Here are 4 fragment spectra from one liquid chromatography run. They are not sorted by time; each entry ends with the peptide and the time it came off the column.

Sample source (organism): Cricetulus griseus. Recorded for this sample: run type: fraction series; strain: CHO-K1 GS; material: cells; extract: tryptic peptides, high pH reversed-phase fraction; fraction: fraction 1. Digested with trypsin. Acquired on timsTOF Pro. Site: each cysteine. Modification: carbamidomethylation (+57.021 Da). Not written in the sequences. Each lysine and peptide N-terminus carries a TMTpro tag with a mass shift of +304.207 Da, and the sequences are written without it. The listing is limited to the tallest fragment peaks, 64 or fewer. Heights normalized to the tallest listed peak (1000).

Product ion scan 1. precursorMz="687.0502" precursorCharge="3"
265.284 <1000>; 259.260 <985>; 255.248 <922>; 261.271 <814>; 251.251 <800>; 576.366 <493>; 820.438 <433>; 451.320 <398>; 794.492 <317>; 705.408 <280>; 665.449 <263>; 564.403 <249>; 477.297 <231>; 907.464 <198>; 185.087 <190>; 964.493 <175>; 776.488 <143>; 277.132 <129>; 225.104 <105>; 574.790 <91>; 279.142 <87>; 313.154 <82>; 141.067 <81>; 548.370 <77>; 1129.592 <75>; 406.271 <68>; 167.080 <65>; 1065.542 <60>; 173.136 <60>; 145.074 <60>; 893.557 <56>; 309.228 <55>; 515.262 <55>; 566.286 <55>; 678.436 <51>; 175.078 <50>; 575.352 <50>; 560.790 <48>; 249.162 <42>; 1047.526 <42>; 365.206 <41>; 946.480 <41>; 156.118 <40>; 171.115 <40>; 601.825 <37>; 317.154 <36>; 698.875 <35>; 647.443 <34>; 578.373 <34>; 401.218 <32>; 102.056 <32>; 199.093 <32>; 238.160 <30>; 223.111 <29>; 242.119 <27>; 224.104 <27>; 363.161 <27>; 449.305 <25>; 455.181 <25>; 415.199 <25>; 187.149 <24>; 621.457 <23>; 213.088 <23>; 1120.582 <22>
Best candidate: TAVEDSGTTVETIK
Estimated confidence: high
Interpreted peaks:
- immonium E, 102.056
- a2, 449.305
- y1, 451.320
- b2, 477.297
- a3, 548.370
- y2, 564.403
- b3, 576.366
- y3-H2O, 647.443
- y3, 665.449
- b4, 705.408
- y4-H2O, 776.488
- y4, 794.492
- b5, 820.438
- y5, 893.557
- b6, 907.464
- b7-H2O, 946.480
- b7, 964.493
- b8-H2O, 1047.526
- b8, 1065.542
Recorded at 91.3 min

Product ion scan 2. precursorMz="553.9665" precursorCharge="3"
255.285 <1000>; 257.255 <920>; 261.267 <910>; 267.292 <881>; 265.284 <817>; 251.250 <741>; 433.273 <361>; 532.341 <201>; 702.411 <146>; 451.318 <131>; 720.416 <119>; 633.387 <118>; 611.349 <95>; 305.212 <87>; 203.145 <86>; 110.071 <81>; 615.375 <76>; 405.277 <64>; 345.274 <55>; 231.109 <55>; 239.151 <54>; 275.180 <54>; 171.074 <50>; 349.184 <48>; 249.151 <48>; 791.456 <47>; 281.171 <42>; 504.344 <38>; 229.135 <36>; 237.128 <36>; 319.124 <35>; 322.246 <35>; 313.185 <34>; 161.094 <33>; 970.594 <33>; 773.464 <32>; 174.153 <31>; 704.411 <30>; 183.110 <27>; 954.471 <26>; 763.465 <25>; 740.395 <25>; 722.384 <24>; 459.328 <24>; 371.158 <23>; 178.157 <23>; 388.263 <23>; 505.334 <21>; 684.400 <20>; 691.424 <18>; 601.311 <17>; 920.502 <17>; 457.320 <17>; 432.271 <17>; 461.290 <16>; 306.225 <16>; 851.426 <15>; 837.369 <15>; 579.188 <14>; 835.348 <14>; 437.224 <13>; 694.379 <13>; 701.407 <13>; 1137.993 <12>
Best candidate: QVTSAEECK
Estimated confidence: high
Interpreted peaks:
- cleaved tag, 305.212
- a1, 405.277
- b1, 433.273
- y1, 451.318
- a2, 504.344
- b2, 532.341
- y2, 611.349
- b3-H2O, 615.375
- b3, 633.387
- b4-H2O, 702.411
- b4, 720.416
- y3-H2O, 722.384
- y3, 740.395
- a5, 763.465
- b5, 791.456
- y4-H2O, 851.426
- b6, 920.502
Recorded at 59.1 min

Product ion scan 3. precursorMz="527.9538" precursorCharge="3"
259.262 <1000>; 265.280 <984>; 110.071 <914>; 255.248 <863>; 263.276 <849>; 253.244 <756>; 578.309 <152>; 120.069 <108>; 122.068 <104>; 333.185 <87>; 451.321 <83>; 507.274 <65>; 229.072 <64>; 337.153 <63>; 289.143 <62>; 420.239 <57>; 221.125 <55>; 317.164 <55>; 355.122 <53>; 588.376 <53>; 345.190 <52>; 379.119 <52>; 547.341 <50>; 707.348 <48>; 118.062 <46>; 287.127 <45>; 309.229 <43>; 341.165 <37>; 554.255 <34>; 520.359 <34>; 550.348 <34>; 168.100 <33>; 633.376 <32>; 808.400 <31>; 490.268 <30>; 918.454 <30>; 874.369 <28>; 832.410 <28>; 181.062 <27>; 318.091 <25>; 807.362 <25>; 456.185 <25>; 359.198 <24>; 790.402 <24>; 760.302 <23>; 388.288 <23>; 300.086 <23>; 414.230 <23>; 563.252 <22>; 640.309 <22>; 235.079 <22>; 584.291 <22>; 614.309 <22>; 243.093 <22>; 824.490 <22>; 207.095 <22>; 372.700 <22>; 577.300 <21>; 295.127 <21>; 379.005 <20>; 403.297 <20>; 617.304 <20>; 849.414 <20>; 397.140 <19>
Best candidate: DSAETEGHK
Estimated confidence: fairly high
Interpreted peaks:
- immonium H, 110.071
- b1, 420.239
- y1, 451.321
- b2, 507.274
- b3, 578.309
- y2, 588.376
- b4, 707.348
- b5-H2O, 790.402
- b5, 808.400
Recorded at 34.3 min

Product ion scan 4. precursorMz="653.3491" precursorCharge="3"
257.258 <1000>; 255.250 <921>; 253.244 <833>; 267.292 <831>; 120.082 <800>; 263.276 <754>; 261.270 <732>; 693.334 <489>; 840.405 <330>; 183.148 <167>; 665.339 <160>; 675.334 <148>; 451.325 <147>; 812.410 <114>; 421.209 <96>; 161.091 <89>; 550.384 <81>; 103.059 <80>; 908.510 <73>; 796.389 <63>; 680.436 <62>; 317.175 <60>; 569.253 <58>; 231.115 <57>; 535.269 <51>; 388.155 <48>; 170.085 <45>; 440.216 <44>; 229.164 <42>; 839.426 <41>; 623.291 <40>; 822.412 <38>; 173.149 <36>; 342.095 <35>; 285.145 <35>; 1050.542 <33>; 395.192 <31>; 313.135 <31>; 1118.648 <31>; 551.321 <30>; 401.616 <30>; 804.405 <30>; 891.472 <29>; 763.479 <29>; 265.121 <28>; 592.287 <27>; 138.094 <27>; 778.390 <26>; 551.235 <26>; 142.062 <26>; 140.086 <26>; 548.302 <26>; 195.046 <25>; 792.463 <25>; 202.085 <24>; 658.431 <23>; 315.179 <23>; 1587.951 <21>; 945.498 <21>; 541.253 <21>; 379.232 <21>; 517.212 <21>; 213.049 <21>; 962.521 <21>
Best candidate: DDGTFPLDNEVK
Estimated confidence: high
Interpreted peaks:
- immonium F, 120.082
- internal PLDN, 440.216
- y1, 451.325
- b2, 535.269
- y2, 550.384
- internal PLDNE, 569.253
- b3, 592.287
- a4, 665.339
- b4-H2O, 675.334
- b4, 693.334
- a5, 812.410
- b5, 840.405
- y5-NH3, 891.472
- y5, 908.510
- b7, 1050.542
- y7, 1118.648
Recorded at 109.3 min